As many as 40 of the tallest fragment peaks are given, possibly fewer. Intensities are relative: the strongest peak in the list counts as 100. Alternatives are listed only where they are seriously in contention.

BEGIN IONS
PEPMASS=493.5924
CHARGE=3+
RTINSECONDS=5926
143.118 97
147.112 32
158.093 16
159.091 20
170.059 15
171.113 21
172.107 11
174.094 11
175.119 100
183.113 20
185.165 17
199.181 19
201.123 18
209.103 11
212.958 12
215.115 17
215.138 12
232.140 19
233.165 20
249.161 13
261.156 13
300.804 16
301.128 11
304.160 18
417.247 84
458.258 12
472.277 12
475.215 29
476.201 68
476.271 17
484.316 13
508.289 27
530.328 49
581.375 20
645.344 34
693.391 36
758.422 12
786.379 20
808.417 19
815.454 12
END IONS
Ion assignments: y1 at 175.119, y2 at 304.160, y3 at 417.247, y4 at 530.328, y5 at 693.391, y6 at 808.417, b6 at 786.379, y1-NH3 at 158.093, immonium W at 159.091
Top hit: LKENWDYLLER [near certain]
Modifications: none
Theoretical neutral mass: 1477.7565 Da
Precursor mass error: -0.8 ppm
Measured neutral mass: 1477.755 Da
Order not shown by the fragments: L1-W5

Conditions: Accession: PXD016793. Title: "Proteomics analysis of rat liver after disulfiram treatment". Sampled organism(s): Rattus norvegicus. Recorded for this sample: strain: Sprague-Dawley; material: liver; treatment: disulfiram; dose: 100 mg/kg body weight; medium: standard diet; time: 12 weeks. Digest: trypsin. Instrument: Q Exactive, HCD.